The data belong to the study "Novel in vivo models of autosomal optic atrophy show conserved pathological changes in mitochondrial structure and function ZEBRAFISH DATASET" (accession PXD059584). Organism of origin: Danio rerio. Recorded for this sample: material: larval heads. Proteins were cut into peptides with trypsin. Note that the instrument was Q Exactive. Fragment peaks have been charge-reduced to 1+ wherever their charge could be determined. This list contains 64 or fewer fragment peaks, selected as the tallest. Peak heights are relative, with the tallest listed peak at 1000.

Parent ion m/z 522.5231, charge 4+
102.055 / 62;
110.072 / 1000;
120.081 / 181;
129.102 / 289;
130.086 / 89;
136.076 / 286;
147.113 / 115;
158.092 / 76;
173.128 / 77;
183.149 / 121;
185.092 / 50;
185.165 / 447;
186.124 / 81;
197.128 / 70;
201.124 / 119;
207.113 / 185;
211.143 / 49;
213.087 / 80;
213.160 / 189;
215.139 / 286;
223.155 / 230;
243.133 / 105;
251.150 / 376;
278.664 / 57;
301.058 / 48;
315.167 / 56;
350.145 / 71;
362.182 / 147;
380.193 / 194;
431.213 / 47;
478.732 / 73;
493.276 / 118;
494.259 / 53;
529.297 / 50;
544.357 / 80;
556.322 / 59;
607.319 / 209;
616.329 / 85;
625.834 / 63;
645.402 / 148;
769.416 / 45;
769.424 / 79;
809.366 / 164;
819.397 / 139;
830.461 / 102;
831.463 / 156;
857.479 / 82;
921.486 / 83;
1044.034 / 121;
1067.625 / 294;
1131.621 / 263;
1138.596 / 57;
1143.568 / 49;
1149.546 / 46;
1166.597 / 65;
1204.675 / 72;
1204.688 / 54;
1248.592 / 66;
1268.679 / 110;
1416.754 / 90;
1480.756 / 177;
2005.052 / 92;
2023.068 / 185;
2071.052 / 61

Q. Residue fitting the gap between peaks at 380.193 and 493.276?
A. Spacing 113.083 -> leucine or isoleucine (L/I), residue mass 113.084.

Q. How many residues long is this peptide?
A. Its length is 17 residues.

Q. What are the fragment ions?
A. 147.113 = y1, 544.357 = y4, 645.402 = y5, 921.486 = y7, 1131.621 = y9, 1268.679 = y10, 1480.756 = y12, 494.259 = y12^3, 251.150 = b2, 380.193 = b3, 493.276 = b4, 607.319 = b5, 819.397 = b7, 478.732 = b8^2, 1166.597 = b10, 129.102 = y1-H2O, 130.086 = y1-NH3, 857.479 = y7-CH4SO, 1067.625 = y9-CH4SO, 1204.675 = y10-CH4SO, 625.834 = y10-H2O^2, 1416.754 = y12-CH4SO, 362.182 = b3-H2O, 223.155 = a2, 1138.596 = a10, 1044.034 = precursor^2, 183.149 = int. PI-CO, 185.092 = int. PD-CO, 197.128 = int. TL-H2O, 211.143 = int. PI, 213.087 = int. PD, 215.139 = int. TL, 243.133 = int. LE, 350.145 = int. PDH, 102.055 = imm(E), 110.072 = imm(H)

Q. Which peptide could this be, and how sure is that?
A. HLEINPDHPIM[+15.9949]ETLRQK, confident